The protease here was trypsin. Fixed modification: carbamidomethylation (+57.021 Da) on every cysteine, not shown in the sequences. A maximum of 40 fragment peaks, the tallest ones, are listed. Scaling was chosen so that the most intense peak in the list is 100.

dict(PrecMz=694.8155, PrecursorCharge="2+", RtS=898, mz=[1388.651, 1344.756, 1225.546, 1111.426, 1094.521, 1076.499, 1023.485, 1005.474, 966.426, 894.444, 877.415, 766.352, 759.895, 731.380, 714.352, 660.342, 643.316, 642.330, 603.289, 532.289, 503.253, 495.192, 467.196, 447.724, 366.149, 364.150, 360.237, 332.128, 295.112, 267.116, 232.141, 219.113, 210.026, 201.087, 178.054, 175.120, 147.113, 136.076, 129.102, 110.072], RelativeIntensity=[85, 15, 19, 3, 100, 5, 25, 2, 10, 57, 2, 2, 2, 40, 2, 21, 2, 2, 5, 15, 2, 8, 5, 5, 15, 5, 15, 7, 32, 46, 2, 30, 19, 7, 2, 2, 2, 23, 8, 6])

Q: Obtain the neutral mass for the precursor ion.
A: Multiplying (m/z − 1.00728) by 2 gives a neutral mass of 1387.616 Da.

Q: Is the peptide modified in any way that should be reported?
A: No, none.

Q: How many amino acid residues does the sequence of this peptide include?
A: The peptide has 12 residues.

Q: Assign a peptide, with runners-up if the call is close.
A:
- YMAEYAQGDGRK (0.99)

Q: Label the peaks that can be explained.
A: 1094.52 y10, 894.44 y8, 267.12 a2, 731.38 y7, 295.11 b2, 1023.49 y9, 136.08 imm(Y), 660.34 y6, 360.24 y3, 532.29 y5, 366.15 b3, 129.10 y1-H2O, 495.19 b4, 332.13 int(MAE), 201.09 int(AE), 447.72 y8++, 364.15 int(AEY), 467.20 a4, 643.32 y6-NH3, 1005.47 y9-H2O, 877.42 y8-NH3, 642.33 y6-H2O, 714.35 y7-NH3, 147.11 y1

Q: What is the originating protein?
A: 14-3-3 domain-containing protein (ACA1_198710, L8H373), residues 194 to 205.

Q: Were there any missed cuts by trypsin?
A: 1 left uncut: after R11.

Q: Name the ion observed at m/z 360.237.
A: m/z 360.237 is identified as y3, representing the last 3 residues (GRK), charge 1+.

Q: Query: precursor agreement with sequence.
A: -1.9 ppm, based on a calculated m/z of 694.8168.